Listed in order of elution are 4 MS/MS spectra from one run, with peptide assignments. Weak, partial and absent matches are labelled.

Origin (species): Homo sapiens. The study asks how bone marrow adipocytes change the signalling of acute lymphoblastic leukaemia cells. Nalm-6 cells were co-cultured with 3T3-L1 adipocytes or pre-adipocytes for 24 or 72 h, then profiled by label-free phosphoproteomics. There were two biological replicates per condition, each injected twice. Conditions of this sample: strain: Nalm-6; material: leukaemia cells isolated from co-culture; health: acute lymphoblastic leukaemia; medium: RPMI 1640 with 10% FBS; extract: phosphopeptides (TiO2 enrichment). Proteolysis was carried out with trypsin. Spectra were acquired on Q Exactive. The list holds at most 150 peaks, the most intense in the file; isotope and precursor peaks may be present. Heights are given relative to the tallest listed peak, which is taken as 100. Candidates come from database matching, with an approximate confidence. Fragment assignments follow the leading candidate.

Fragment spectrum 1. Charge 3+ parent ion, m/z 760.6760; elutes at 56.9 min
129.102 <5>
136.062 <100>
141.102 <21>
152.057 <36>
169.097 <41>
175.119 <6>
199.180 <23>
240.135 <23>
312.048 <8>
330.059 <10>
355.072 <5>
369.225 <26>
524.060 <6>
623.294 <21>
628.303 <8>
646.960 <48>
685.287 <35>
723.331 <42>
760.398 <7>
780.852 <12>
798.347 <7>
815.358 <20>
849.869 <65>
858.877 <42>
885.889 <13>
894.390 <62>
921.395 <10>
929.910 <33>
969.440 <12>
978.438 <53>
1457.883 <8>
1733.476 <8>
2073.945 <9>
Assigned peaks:
- 175.119: y1 +R
- 369.225: y3 +PP
- 623.294: y12^2
- 723.331: y14^2 +AE
- 780.852: y15^2 +D
- 685.287: y20^3
- 815.358: y16-H3PO4^2
- 858.877: y17-H3PO4^2
- 894.390: y18-H3PO4^2
- 929.910: y19-H3PO4^2
- 978.438: y20-H3PO4^2
- 199.180: a2
- 141.102: PA-CO internal
- 169.097: PA internal
- 240.135: PAA internal
Likeliest peptide: LLPAASS[Phospho]DAESGTGSSDREPPR
P(correct): 0.90
Matched intensity: 56%
Source protein: Microtubule cross-linking factor 1 (MTCL1, Q9Y4B5)
Organism: Homo sapiens

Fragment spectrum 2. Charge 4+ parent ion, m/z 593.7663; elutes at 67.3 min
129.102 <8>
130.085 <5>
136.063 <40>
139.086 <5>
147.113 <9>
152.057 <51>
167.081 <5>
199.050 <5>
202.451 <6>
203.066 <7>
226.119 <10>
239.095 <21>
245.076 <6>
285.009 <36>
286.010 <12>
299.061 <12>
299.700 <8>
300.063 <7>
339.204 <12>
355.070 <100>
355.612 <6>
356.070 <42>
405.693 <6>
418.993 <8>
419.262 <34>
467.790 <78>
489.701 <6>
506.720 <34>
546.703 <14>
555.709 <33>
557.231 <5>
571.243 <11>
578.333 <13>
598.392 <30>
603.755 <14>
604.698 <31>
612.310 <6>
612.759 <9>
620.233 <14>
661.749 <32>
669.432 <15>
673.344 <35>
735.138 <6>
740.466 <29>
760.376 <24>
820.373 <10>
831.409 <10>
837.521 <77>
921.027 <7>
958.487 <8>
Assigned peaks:
- 147.113: y1 +K
- 598.392: y5
- 299.700: y5^2
- 669.432: y6 +A
- 740.466: y7 +A
- 837.521: y8 +P
- 419.262: y8^2
- 467.790: y9^2 +P
- 604.698: b9^2
- 129.102: y1-H2O
- 130.085: y1-NH3
- 612.310: b5-H3PO4
- 555.709: b9-H3PO4^2
- 620.233: b10-H3PO4^2
- 339.204: PQL internal
- 578.333: PAAPQL internal
Likeliest peptide: KRES[Phospho]ES[Phospho]ESDETPPAAPQLIK
P(correct): 0.40
Next best: KRES[Phospho]ESES[Phospho]DETPPAAPQLIK 0.25; KRESES[Phospho]ES[Phospho]DETPPAAPQLIK 0.20
The doubt is over which residue is modified.
Source protein: H/ACA ribonucleoprotein complex subunit DKC1 (DKC1, O60832)
Organism: Homo sapiens

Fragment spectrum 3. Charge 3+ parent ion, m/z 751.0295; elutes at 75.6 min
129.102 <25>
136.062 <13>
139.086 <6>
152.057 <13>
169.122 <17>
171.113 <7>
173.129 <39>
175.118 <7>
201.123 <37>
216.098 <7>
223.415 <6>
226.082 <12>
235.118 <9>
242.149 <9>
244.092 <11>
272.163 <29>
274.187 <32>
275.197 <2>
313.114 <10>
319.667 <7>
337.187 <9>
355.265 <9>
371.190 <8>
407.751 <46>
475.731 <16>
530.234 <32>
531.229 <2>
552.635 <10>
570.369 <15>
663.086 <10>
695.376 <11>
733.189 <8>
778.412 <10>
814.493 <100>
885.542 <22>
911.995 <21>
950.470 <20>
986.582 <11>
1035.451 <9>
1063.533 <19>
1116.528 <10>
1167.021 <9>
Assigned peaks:
- 175.118: y1 +R
- 570.369: y5
- 814.493: y7 +PF
- 407.751: y7^2
- 885.542: y8 +A
- 986.582: y9 +T
- 695.376: y13^2
- 244.092: b2 +EN
- 778.412: y15-H3PO4^2
- 911.995: y18-H3PO4^2
- 226.082: b2-H2O
- 313.114: b3-H2O
- 216.098: a2
- 171.113: AV internal
Likeliest peptide: ENSPAVS[Phospho]PTTNSTAPFGLKPR
P(correct): 0.85
Next best: none of these 0.15
Matched intensity: 41%
Source protein: Leucine-rich repeat and calponin homology domain-containing protein 1 (LRCH1, Q9Y2L9)
Organism: Homo sapiens

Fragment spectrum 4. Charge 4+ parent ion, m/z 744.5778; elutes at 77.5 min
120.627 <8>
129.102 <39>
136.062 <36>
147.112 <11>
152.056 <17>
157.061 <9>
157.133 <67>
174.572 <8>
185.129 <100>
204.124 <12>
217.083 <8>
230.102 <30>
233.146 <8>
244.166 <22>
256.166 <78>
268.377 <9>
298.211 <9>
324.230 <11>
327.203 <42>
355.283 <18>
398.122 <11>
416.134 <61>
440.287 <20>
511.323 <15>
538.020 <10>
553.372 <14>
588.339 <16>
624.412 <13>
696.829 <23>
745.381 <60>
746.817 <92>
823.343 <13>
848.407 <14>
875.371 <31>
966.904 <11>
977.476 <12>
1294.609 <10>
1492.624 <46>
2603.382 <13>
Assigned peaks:
- 147.112: y1 +K
- 244.166: y2 +P
- 588.339: y5 +SEK
- 848.407: y7 +EM
- 977.476: y8 +E
- 1492.624: y12
- 746.817: y12^2
- 185.129: b2 +LA
- 256.166: b3 +A
- 440.287: b5 +LA
- 553.372: b6 +L
- 624.412: b7 +A
- 129.102: y1-H2O
- 875.371: y15-H3PO4^2
- 157.133: a2
- 217.083: SE internal
- 298.211: LAL internal
- 327.203: AALA internal
Likeliest peptide: LAALALASSENSSST[Phospho]PEEC[Carbamidomethyl]EEMSEKPK
P(correct): 0.40
Next best: LAALALASSENSS[Phospho]STPEEC[Carbamidomethyl]EEMSEKPK 0.30; LAALALASSENSSS[Phospho]TPEEC[Carbamidomethyl]EEMSEKPK 0.20; none of these 0.10
The doubt is over which residue is modified.
Source protein: Nucleolar protein 56 (NOP56, O00567)
Organism: Homo sapiens